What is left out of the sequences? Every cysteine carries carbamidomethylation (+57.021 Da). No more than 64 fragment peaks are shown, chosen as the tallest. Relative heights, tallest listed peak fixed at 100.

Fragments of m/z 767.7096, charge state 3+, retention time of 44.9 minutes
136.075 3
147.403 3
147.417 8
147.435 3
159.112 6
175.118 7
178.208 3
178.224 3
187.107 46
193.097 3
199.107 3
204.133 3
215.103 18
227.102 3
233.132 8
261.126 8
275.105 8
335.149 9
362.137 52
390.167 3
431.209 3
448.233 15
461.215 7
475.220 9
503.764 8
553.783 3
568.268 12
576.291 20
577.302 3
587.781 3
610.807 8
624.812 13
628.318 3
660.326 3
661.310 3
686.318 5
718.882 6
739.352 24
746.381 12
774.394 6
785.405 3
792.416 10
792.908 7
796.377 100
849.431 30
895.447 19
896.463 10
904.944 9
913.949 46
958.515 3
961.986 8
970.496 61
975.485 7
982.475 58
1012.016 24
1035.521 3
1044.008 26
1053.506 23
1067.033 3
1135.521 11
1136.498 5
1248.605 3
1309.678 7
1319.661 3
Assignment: DVM[Oxidation]LENFRNLASVGYQLCR - 99%
Elemental formula: C98H157N29O31S2
Intensity explained: 86%
Bonds covered: 16 of 18
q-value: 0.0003
Observed mass: 2300.107 Da
Ions assigned:
- 796.377: y_6
- 970.496: y_16++
- 982.475: y_8
- 362.137: b_3
- 913.949: y_15++
- 187.107: a_2
- 849.431: y_14++
- 1044.008: y_17++
- 739.352: y_5
- 1012.016: y_17-CH4SO++
- 1053.506: y_9
- 576.291: y_4
- 895.447: y_7
- 215.103: b_2
- 448.233: y_3
- 624.812: b_10++
- 746.381: parent-CH4SO+++
- 568.268: b_9++
- 1135.521: b_9
- 896.463: y_7 iso1
- 792.416: y_13++
- 335.149: y_2
- 475.220: b_4
- 904.944: y_15-H2O++
- 961.986: y_16-NH3++
- 261.126: M[Oxidation]L internal
- 233.132: M[Oxidation]L-CO internal
- 975.485: b_17-NH3++
- 175.118: y_1
- 792.908: y_13++ iso1
- 718.882: y_12++
- 1248.605: b_10
- 390.167: M[Oxidation]LE internal
- 577.302: y_4 iso1
- 431.209: y_3-NH3
- 660.326: b_11++
- 1319.661: b_11
- 136.075: immonium Y
- 1035.521: y_9-H2O

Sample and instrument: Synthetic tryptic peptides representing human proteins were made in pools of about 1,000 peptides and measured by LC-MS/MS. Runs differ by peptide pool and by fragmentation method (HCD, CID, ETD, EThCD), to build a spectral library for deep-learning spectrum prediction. Sample conditions: run type: standard; material: synthetic tryptic peptide pool. Instrument: Orbitrap Fusion ETD; fragmentation: HCD. No biological sample was used; the peptides were synthesised.